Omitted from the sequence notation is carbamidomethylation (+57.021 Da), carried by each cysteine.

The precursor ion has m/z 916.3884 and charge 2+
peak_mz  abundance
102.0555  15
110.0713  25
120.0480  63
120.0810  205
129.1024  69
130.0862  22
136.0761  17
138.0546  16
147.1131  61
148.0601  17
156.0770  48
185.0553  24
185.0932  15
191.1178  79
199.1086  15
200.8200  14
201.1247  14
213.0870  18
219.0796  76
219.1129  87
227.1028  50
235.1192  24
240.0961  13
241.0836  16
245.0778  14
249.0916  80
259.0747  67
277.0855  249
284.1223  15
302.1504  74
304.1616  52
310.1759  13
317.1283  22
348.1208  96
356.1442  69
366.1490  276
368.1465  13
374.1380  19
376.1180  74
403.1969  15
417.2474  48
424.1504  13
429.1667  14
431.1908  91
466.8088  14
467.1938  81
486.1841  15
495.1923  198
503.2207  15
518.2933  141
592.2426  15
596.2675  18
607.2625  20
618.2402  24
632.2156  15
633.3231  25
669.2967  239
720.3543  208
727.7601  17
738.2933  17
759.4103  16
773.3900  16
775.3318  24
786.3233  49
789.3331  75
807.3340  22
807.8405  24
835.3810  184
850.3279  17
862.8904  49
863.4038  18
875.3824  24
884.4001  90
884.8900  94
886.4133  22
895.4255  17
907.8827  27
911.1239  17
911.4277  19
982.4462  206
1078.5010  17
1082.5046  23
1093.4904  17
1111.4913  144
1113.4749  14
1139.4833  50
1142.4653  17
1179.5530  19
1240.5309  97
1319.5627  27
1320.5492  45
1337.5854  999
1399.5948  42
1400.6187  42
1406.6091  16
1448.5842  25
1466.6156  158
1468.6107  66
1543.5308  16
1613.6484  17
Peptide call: FAM(+15.99)EPEEFDSDTLRE, almost certain
Calculated monoisotopic mass: 1830.7618 Da
Precursor error: +0.2 ppm
Intensity explained: 74%
Taxon: Homo sapiens
Measured neutral mass: 1830.762 Da
Marked peaks: 102.0555 (immonium E), 120.0810 (immonium F), 148.0601 (y1), 191.1178 (a2), 199.1086 (int(EP-CO)), 219.0796 (int(AM(+15.99))), 219.1129 (b2), 227.1028 (int(EP)), 249.0916 (int(M(+15.99)E-CO)), 259.0747 (int(M(+15.99)E-H2O)), 277.0855 (int(M(+15.99)E)), 302.1504 (b3-CH4SO), 304.1616 (y2), 348.1208 (int(AM(+15.99)E)), 356.1442 (int(EPE)), 366.1490 (b3), 374.1380 (int(M(+15.99)EP)), 417.2474 (y3), 431.1908 (b4-CH4SO), 467.1938 (a4), 495.1923 (b4), 518.2933 (y4), 592.2426 (b5), 618.2402 (int(PEEFD)), 633.3231 (y5), 669.2967 (y11 2+), 720.3543 (y6), 775.3318 (y13-CH4SO 2+), 807.3340 (y13 2+), 807.8405 (y13 2+ iso1), 835.3810 (y7), 850.3279 (b7), 907.8827 (parent-NH3 2+), 982.4462 (y8), 1093.4904 (y9-H2O), 1111.4913 (y9), 1240.5309 (y10), 1319.5627 (y11-H2O), 1320.5492 (y11-NH3), 1337.5854 (y11), 1466.6156 (y12), 1613.6484 (y13)

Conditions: Material from Homo sapiens was analysed. Fragmentation used: HCD.